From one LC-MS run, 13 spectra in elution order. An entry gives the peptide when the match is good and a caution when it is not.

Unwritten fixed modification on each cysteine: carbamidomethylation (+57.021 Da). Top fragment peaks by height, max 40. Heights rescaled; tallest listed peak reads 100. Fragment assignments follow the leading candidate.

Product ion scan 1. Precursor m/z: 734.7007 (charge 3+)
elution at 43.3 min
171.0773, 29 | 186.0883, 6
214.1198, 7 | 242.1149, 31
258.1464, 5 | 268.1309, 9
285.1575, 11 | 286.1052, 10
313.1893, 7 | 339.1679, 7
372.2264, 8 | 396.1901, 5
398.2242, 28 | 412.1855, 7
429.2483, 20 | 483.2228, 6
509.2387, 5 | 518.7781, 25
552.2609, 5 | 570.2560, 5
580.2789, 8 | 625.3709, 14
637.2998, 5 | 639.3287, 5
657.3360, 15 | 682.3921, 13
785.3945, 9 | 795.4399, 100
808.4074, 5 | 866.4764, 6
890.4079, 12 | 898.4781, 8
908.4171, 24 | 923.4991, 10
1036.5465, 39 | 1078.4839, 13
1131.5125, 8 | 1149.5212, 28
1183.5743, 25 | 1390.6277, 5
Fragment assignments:
ion	m/z
b6	509.2387
Candidates, best first:
1) GEPGPAGPQGAPGPAGEEGKRGAR selected as M+2 - 0.35
2) GEPGPAGPQ[Deamidated]GAPGPAGEEGKRGAR selected as M+1 - 0.25
Deamidation and a 13C precursor both add about 1 Da.

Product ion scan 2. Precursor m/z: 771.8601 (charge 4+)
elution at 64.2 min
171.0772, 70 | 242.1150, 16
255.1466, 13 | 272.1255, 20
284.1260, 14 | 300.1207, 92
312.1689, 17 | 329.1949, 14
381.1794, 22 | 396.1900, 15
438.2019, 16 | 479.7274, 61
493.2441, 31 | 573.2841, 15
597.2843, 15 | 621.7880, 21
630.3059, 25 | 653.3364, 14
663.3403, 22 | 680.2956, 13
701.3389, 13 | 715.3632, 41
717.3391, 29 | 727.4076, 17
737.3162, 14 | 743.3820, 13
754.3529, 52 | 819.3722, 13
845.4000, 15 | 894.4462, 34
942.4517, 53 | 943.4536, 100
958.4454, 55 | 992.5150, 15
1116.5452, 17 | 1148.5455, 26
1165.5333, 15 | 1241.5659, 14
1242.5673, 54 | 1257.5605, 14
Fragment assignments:
ion	m/z
y3	329.1949
y5	573.2841
y6	630.3059
y7	717.3391
y9	845.4000
y10	958.4454
y10 2+	479.7274
y13	1257.5605
y17 2+	819.3722
y2-NH3	255.1466
y3-NH3	312.1689
y7-CH4SO	653.3364
y10-CH4SO	894.4462
int. GAP[Oxidation]	242.1150
int. PGE	284.1260
int. GEP[Oxidation]	300.1207
int. PPGE	381.1794
int. P[Oxidation]GPQ	396.1900
int. P[Oxidation]GPPGA	493.2441
Candidates, best first:
1) GLP[Oxidation]GPPGAP[Oxidation]GPQGFQGPPGEP[Oxidation]GEP[Oxidation]GASGPM[Oxidation]GPR - 0.15
2) GLP[Oxidation]GPPGAP[Oxidation]GPQGFQGPP[Oxidation]GEPGEP[Oxidation]GASGPM[Oxidation]GPR - 0.15
The peaks do not settle the modification site.

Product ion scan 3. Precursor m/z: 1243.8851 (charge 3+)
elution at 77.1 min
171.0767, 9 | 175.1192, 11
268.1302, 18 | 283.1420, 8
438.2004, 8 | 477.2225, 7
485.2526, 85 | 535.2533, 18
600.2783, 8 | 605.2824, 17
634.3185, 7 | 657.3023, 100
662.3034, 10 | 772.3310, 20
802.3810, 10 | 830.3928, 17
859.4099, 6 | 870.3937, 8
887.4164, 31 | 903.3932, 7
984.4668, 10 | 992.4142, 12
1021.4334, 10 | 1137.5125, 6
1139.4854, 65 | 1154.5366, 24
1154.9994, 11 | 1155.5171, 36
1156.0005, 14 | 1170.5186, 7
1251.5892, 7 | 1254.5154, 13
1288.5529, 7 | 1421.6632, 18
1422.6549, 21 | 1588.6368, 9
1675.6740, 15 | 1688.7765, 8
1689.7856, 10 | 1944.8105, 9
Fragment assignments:
ion	m/z
y1	175.1192
y3	485.2526
y4	600.2783
y5	657.3023
y6	772.3310
y8	992.4142
y9	1139.4854
y10	1254.5154
y14	1588.6368
y15	1675.6740
y18	1944.8105
y19 2+	1021.4334
y22 2+	1154.9994
y25 2+	1288.5529
b3	283.1420
b5	477.2225
b6	605.2824
b7	662.3034
b9	830.3928
b10	887.4164
b11	984.4668
b13	1154.5366
b14	1251.5892
b16	1421.6632
b19	1688.7765
b10-NH3	870.3937
b13-NH3	1137.5125
int. P[Oxidation]G	171.0767
int. GPP[Oxidation]	268.1302
int. P[Oxidation]GPP[Oxidation]G	438.2004
int. PP[Oxidation]GPP[Oxidation]G	535.2533
b16 isotope	1422.6549
b19 isotope	1689.7856
Candidates, best first:
1) GPQGHQGPAGPP[Oxidation]GPP[Oxidation]GPP[Oxidation]GPP[Oxidation]GVSGGGYDFGYDGDFYR - 0.70

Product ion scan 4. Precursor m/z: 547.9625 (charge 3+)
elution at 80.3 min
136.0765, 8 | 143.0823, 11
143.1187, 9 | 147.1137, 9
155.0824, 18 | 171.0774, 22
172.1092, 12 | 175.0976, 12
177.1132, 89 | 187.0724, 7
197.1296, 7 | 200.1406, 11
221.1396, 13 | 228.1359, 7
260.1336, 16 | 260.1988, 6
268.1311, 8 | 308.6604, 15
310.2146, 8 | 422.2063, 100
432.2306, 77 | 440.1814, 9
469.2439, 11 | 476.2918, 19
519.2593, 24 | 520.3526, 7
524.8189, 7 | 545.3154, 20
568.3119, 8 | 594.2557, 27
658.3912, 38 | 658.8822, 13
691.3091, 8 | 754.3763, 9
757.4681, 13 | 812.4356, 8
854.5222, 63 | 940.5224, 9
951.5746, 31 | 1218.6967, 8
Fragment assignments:
ion	m/z
y1	147.1137
y4	432.2306
y5	545.3154
y7	757.4681
y8	854.5222
y9	951.5746
y9 2+	476.2918
y10 2+	524.8189
y12	1218.6967
b7	594.2557
b8	691.3091
int. P[Oxidation]G-CO	143.0823
int. PG	155.0824
int. P[Oxidation]G	171.0774
int. PV	197.1296
int. GPP[Oxidation]	268.1311
int. PVI	310.2146
int. PGPP[Oxidation]G	422.2063
int. PGPP[Oxidation]GP	519.2593
int. PPVIL	520.3526
Candidates, best first:
1) GDPGPP[Oxidation]GPPPVILPGMK - 0.40
2) GDP[Oxidation]GPPGPPPVILPGMK - 0.30
The peaks do not settle the modification site.

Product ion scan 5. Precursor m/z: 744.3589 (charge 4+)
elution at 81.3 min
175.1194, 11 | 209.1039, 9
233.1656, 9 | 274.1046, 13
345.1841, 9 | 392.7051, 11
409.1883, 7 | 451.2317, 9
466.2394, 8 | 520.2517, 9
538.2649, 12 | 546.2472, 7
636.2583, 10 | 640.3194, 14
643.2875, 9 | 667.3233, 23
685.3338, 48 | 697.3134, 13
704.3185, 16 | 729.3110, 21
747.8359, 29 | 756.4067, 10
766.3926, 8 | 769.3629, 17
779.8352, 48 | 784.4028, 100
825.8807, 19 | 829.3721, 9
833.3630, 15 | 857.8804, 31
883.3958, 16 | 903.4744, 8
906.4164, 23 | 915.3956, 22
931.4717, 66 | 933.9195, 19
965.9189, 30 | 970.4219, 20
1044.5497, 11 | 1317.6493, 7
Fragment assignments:
ion	m/z
y1	175.1194
y3	409.1883
y4	546.2472
y6	704.3185
y7	833.3630
y8	970.4219
y11 2+	643.2875
y13 2+	729.3110
y14 2+	779.8352
y15 2+	829.3721
y16 2+	857.8804
y17 2+	915.3956
y18 2+	965.9189
b2	209.1039
b4	451.2317
b5	538.2649
b6	685.3338
b7	784.4028
b7 2+	392.7051
b8	931.4717
b8 2+	466.2394
b9	1044.5497
b12	1317.6493
y6-CH4SO	640.3194
y7-CH4SO	769.3629
y8-CH4SO	906.4164
y13-CH4SO 2+	697.3134
y14-CH4SO 2+	747.8359
y16-CH4SO 2+	825.8807
y17-CH4SO 2+	883.3958
y18-CH4SO 2+	933.9195
b5-H2O	520.2517
b6-H2O	667.3233
b7-H2O	766.3926
a7	756.4067
a8	903.4744
int. TDG	274.1046
Candidates, best first:
1) HAELSFVFLTDGVTGN[Deamidated]DSLHESAHSM[Oxidation]R - 0.90

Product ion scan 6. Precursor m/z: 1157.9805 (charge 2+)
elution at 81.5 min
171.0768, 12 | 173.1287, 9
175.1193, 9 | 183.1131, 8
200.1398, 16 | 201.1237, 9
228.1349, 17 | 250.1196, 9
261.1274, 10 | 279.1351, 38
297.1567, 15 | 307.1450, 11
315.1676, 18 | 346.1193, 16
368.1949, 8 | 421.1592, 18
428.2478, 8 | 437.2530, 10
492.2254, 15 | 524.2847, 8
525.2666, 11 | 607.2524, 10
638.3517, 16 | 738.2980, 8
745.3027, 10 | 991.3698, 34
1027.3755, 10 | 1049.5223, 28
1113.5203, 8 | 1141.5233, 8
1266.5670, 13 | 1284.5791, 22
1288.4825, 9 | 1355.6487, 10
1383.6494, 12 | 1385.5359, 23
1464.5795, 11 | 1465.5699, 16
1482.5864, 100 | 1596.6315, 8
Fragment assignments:
ion	m/z
y2	307.1450
y4	492.2254
y5	607.2524
y6	738.2980
y8	1027.3755
y10	1288.4825
y11	1385.5359
y12	1482.5864
y13	1596.6315
b3	346.1193
b10	1141.5233
y12-H2O	1464.5795
y12-NH3	1465.5699
a10	1113.5203
int. CLM[Oxidation]	421.1592
int. PPNFCE	745.3027
Candidates, best first:
1) GQCLM[Oxidation]LNPPNFCEMDGQCK - 0.99

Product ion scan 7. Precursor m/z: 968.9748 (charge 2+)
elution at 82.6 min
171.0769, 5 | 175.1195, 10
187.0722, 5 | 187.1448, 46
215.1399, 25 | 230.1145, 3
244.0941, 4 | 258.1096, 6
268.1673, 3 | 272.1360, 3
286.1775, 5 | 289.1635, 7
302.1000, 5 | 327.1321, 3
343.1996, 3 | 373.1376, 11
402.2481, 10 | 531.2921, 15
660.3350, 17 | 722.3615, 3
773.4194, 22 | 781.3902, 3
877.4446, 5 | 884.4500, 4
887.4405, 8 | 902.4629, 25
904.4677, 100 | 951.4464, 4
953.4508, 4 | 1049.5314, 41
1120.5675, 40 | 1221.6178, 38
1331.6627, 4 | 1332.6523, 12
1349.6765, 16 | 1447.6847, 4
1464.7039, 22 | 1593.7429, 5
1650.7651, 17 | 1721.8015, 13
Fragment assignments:
ion	m/z
y1	175.1195
y2	289.1635
y3	402.2481
y4	531.2921
y5	660.3350
y6	773.4194
y7	902.4629
y8	1049.5314
y9	1120.5675
y10	1221.6178
y11	1349.6765
y12	1464.7039
y13	1593.7429
y14	1650.7651
y15	1721.8015
b2	215.1399
b3	286.1775
b4	343.1996
y2-NH3	272.1360
y7-H2O	884.4500
y11-H2O	1331.6627
y11-NH3	1332.6523
y12-NH3	1447.6847
b3-H2O	268.1673
a2	187.1448
int. GE	187.0722
int. QT	230.1145
int. N[Deamidated]Q	244.0941
int. AGE	258.1096
int. GEN[Deamidated]	302.1000
int. EN[Deamidated]Q	373.1376
Candidates, best first:
1) TLAGEN[Deamidated]QTAFEIEELNR selected as M+1 - 0.90

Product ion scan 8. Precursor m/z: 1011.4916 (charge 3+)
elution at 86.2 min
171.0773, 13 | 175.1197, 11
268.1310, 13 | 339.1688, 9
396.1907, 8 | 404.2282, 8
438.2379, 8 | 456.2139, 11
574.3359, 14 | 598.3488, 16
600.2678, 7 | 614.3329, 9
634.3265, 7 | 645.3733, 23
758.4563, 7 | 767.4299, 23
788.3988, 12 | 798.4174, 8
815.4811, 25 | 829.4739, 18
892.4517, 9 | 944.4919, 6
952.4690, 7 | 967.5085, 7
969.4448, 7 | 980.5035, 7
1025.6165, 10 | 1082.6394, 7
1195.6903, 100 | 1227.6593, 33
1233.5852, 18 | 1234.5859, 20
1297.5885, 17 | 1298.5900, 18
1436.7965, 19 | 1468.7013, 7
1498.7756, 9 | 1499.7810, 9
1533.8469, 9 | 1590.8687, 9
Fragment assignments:
ion	m/z
y1	175.1197
y7	829.4739
y8	944.4919
y11	1227.6593
y11 2+	614.3329
y14	1498.7756
y15 2+	798.4174
y17 2+	892.4517
y14 isotope	1499.7810
Candidates, best first:
1) GFPGPPGPDGLP[Oxidation]GSMGPP[Oxidation]GTPSVDHGFLVTR - 0.10
2) GFP[Oxidation]GPPGPDGLPGSMGPP[Oxidation]GTPSVDHGFLVTR - 0.10
3) GFPGPP[Oxidation]GPDGLPGSMGPP[Oxidation]GTPSVDHGFLVTR - 0.10
The peaks do not settle the modification site.

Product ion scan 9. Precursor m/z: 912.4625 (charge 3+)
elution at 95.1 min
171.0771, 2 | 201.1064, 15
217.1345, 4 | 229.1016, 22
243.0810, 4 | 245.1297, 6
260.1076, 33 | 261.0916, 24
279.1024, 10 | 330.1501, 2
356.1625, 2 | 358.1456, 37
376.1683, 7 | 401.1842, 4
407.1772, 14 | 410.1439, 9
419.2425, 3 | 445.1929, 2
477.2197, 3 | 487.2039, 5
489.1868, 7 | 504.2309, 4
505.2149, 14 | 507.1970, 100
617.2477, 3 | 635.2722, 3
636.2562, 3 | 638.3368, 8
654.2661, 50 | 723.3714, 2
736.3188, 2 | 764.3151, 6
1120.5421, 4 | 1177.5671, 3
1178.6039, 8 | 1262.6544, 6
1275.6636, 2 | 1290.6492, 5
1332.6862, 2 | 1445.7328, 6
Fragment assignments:
ion	m/z
y3	419.2425
y10	1178.6039
y11	1275.6636
y11 2+	638.3368
y12	1332.6862
y13	1445.7328
y13 2+	723.3714
b12	1120.5421
b13	1177.5671
b14	1290.6492
a14	1262.6544
Candidates, best first:
1) GPP[Oxidation]GRP[Oxidation]GLP[Oxidation]GADGLP[Oxidation]GPP[Oxidation]GTMLMLPFR - 0.15
2) GP[Oxidation]PGRP[Oxidation]GLP[Oxidation]GADGLP[Oxidation]GPP[Oxidation]GTMLMLPFR - 0.05
3) GP[Oxidation]P[Oxidation]GRPGLP[Oxidation]GADGLP[Oxidation]GPP[Oxidation]GTMLMLPFR - 0.05
4) GP[Oxidation]P[Oxidation]GRP[Oxidation]GLPGADGLP[Oxidation]GPP[Oxidation]GTMLMLPFR - 0.05
The peaks do not settle the modification site.

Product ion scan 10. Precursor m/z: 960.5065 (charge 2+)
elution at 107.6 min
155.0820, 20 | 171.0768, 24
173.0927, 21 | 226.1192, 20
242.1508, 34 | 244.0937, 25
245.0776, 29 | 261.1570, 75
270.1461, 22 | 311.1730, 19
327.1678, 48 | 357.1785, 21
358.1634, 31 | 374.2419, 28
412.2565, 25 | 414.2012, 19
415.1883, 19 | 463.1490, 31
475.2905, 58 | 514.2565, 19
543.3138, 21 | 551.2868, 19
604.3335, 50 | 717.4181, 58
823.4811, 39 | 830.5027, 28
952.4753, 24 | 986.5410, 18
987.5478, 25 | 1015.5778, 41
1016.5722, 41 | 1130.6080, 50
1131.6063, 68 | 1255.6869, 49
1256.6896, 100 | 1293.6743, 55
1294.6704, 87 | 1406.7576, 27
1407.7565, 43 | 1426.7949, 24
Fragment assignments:
ion	m/z
y3	261.1570
y4	374.2419
y5	475.2905
y6	604.3335
y7	717.4181
y8	830.5027
y10	1015.5778
y11	1130.6080
y12	1293.6743
y13	1406.7576
b5	514.2565
int. LN[Deamidated]E	358.1634
int. GQIL	412.2565
int. N[Deamidated]GQI	414.2012
y10 isotope	1016.5722
y11 isotope	1131.6063
y13 isotope	1407.7565
Candidates, best first:
1) VGLN[Deamidated]ELYN[Deamidated]GQILETIGGK - 0.90
2) VGLN[Deamidated]ELYNGQ[Deamidated]ILETIGGK - 0.05
The peaks do not settle the modification site.

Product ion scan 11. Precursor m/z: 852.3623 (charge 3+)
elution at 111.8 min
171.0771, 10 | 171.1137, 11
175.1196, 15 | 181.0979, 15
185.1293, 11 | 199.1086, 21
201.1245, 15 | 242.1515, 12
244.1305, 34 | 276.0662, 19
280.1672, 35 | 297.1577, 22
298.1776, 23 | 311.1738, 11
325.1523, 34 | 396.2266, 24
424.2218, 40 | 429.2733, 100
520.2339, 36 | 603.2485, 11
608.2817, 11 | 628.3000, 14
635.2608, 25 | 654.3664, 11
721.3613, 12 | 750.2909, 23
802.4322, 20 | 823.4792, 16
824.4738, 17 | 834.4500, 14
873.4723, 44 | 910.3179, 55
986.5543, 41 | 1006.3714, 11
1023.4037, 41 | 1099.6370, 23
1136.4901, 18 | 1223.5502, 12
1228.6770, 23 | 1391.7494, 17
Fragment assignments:
ion	m/z
y1	175.1196
y4	520.2339
y5	635.2608
y6	750.2909
y7	910.3179
y8	1023.4037
y9	1136.4901
b2	276.0662
b5	603.2485
b8	1006.3714
Candidates, best first:
1) N[Deamidated]CVDINECVLNSLLCDN[Deamidated]GQCR - 0.98

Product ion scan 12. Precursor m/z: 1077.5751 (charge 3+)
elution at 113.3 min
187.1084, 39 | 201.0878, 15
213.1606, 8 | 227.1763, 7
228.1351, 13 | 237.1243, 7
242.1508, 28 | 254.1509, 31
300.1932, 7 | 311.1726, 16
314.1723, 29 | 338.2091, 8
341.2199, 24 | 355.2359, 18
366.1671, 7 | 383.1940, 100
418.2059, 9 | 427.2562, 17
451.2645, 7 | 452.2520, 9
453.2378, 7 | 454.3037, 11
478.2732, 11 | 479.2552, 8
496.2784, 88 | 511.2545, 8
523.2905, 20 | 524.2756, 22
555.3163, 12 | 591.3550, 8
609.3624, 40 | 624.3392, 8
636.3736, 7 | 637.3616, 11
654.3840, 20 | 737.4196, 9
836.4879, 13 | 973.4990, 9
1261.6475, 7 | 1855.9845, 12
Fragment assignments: none made
Candidates, best first: not identified

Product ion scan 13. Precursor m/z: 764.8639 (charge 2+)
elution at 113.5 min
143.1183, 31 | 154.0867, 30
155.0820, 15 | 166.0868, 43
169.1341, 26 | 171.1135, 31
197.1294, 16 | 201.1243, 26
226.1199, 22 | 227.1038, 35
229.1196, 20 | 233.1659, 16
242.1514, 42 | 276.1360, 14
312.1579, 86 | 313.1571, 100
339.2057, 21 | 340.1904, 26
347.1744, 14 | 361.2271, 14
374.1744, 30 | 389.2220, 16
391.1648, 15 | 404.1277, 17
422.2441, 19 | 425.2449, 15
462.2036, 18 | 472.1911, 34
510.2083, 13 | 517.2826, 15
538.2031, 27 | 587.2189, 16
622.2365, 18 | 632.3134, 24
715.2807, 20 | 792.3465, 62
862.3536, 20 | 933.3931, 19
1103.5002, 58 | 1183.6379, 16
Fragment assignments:
ion	m/z
y1	166.0868
y2	313.1571
b2	171.1135
b3	242.1514
b4	389.2220
b5	517.2826
b6	632.3134
b7	792.3465
b10	1103.5002
a2	143.1183
a4	361.2271
int. PVD	312.1579
int. AFQ	347.1744
int. FQD	391.1648
int. QDC	404.1277
int. PVDL	425.2449
int. AFQD	462.2036
int. DCPV	472.1911
Candidates, best first:
1) AVAFQDCPVDLFF - 0.99

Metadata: Source species: Homo sapiens. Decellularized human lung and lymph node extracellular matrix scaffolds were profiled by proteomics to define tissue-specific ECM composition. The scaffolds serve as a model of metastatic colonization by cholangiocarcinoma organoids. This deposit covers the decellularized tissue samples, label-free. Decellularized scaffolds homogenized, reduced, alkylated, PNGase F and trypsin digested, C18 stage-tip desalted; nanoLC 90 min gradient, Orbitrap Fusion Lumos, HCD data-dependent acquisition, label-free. The sample: material: decellularized lung tissue. Proteolysis: trypsin. Instrument = Orbitrap Fusion Lumos; fragmentation = HCD.